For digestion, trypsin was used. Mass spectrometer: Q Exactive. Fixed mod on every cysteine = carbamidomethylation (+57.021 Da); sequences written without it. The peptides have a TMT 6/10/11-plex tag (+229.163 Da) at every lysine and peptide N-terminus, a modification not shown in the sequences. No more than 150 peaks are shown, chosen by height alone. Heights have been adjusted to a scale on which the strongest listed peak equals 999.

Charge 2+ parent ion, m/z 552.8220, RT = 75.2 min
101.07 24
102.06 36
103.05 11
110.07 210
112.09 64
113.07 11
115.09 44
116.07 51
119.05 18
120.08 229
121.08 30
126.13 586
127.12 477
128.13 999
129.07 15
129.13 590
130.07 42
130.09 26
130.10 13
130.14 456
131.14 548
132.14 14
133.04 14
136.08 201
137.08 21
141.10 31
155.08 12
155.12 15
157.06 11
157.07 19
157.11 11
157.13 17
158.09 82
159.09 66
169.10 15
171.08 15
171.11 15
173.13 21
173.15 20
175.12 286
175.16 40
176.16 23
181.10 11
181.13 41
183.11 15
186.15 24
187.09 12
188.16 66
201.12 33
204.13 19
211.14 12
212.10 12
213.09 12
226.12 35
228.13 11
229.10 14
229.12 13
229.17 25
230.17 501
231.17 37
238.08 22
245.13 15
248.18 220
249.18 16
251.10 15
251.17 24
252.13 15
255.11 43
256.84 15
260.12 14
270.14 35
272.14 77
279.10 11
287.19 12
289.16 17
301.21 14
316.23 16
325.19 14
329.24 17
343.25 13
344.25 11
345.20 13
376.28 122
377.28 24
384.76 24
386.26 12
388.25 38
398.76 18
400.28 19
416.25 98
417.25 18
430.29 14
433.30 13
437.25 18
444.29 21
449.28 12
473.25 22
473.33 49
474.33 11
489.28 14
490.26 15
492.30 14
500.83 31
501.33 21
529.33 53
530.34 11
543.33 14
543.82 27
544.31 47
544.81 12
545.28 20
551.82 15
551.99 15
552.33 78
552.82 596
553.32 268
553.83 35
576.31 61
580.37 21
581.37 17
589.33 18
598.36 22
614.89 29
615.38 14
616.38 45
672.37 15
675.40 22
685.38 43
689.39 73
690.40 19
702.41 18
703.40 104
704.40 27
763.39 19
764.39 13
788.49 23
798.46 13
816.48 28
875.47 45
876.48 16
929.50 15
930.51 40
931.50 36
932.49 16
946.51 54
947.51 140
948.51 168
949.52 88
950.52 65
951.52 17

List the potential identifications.
WLSSLNR (almost certain)

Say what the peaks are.
112.09 → immonium R-17
126.13 → reporter
127.12 → reporter
128.13 → reporter
129.13 → reporter
130.14 → reporter
131.14 → reporter
132.14 → reporter isotope
157.11 → y1-18
158.09 → y1-17
159.09 → immonium W
175.12 → y1
230.17 → tag ion
231.17 → tag ion isotope
272.14 → y2-17
289.16 → y2
345.20 → y6^2+
388.25 → a1
416.25 → b1
417.25 → b1 isotope
489.28 → y4
529.33 → b2
543.82 → prec-18^2+
544.31 → prec-17^2+
544.81 → prec-17^2+ isotope
552.82 → prec^2+
553.32 → prec^2+ isotope
553.83 → prec^2+ 2nd isotope
576.31 → y5
598.36 → b3-18
672.37 → y6-17
675.40 → a4
685.38 → b4-18
689.39 → y6
690.40 → y6 isotope
703.40 → b4
704.40 → b4 isotope
816.48 → b5